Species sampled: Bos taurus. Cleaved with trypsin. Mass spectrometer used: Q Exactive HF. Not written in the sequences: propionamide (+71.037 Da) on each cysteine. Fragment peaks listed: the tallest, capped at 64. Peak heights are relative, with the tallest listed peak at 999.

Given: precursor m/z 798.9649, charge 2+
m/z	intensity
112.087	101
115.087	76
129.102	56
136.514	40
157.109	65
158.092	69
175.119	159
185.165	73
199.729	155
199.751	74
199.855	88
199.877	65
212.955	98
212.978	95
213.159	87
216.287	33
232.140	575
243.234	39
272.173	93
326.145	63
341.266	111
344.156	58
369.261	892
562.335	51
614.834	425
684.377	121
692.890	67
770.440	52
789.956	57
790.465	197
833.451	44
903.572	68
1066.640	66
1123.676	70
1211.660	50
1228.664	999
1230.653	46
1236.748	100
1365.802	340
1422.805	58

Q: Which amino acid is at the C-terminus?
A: R (arginine).

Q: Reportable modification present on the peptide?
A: No.

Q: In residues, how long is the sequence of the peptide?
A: It has 14 residues.

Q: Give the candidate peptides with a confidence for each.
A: LVRPPVQIYGIEGR
Posterior probability: 0.99

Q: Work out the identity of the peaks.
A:
* 112.09 = imm(R-NH3)
* 157.11 = y1-H2O
* 158.09 = y1-NH3
* 175.12 = y1
* 185.17 = a2
* 213.16 = b2
* 232.14 = y2
* 341.27 = a3
* 344.16 = y3-NH3
* 369.26 = b3
* 562.34 = b10²⁺
* 614.83 = y11²⁺
* 684.38 = y12-NH3²⁺
* 692.89 = y12²⁺
* 789.96 = parent-H2O²⁺
* 903.57 = b8
* 1066.64 = b9
* 1123.68 = b10
* 1211.66 = y11-NH3
* 1228.66 = y11
* 1236.75 = b11
* 1365.80 = b12
* 1422.81 = b13

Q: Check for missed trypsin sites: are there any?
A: It has none.

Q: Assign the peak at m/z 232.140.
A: That peak, m/z 232.140, is y2: the last 2 residues (GR), charge 1+.

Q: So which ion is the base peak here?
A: Ion: y11. m/z: 1228.664. Corresponds to the last 11 residues (PPVQIYGIEGR), charge 1+.

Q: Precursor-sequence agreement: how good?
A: Expected m/z 798.9647; deviation +0.3 ppm.